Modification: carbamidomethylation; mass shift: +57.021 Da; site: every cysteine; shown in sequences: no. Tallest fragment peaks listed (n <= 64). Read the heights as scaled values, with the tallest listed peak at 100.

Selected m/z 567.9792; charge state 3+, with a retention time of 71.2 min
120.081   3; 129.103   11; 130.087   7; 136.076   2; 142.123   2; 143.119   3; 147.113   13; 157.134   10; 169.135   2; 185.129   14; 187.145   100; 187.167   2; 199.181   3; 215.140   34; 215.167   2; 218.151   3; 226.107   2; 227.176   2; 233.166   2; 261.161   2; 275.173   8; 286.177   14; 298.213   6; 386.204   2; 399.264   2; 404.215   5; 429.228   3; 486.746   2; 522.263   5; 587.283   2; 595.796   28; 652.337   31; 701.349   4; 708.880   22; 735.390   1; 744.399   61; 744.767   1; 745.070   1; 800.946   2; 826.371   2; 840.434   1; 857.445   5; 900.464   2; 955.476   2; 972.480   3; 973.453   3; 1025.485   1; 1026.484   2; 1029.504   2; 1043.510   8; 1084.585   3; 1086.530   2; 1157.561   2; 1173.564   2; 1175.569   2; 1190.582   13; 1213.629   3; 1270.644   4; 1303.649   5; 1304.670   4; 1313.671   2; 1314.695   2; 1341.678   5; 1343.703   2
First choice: TLALLFADRPAEEGAK [99%]
PTMs: none
Formula: C76H124N20O24
Theoretical neutral mass: 1700.9097 Da
Intensity explained: 87%
Bonds covered: 13 of 15
Precursor neutral mass: 1700.916 Da
Marked peaks: 147.113 y1, 218.151 y2, 275.173 y3, 404.215 y4, 701.349 y7, 857.445 y8, 429.228 y8++, 972.480 y9, 486.746 y9++, 1043.510 y10, 522.263 y10++, 1190.582 y11, 595.796 y11++, 652.337 y12++, 708.880 y13++, 744.399 y14++, 800.946 y15++, 215.140 b2, 286.177 b3, 399.264 b4, 129.103 y1-H2O, 130.087 y1-NH3, 386.204 y4-H2O, 840.434 y8-NH3, 1026.484 y10-NH3, 1173.564 y11-NH3, 587.283 y11-NH3++, 735.390 y14-H2O++, 187.145 a2, 157.134 int LA-CO, 185.129 int LA, 199.181 int LL-CO, 227.176 int LL, 233.166 int LF-CO, 261.161 int LF, 298.213 int LAL, 120.081 imm F

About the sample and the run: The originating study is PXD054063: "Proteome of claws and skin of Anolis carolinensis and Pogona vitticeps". Species in the dataset: Anolis carolinensis and Pogona vitticeps. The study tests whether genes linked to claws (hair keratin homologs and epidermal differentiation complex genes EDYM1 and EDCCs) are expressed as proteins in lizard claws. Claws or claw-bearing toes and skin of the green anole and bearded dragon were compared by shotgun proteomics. The peptides come from proteins digested with trypsin. Which instrument and fragmentation? Orbitrap Exploris 480 and HCD.